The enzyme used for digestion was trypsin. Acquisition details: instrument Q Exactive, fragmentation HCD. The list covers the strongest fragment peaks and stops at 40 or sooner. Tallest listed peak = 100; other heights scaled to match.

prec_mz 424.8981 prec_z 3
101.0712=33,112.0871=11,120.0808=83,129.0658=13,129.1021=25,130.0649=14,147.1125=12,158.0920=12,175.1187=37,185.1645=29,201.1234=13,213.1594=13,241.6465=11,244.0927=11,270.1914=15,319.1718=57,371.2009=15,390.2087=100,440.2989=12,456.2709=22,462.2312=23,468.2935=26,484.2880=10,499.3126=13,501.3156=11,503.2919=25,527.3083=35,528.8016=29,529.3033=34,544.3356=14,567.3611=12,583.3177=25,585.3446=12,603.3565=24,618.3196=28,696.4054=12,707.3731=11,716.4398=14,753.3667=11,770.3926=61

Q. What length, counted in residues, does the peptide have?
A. It contains 11 residues.

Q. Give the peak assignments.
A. y1 (175.1187); y3 (319.1718); y4 (390.2087); y5 (503.2919); y6 (618.3196); b2 (270.1914); b3 (456.2709); b4 (527.3083); b6 (770.3926); y1-17 (158.0920); b6-17 (753.3667); a4 (499.3126); internal-AG (129.0658); internal-QD (244.0927); imm(Q) (101.0712); imm(R-17) (112.0871)

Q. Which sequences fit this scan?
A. RLWAQDLAGSR - 99%

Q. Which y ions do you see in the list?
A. y1, y3, y4, y5 and y6.

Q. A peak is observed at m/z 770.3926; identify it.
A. Assignment for m/z 770.3926: b6, i.e. the first 6 residues (RLWAQD), charge 1+.

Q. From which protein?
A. Argininosuccinate lyase (argH, Q9A683), residues 26 to 36.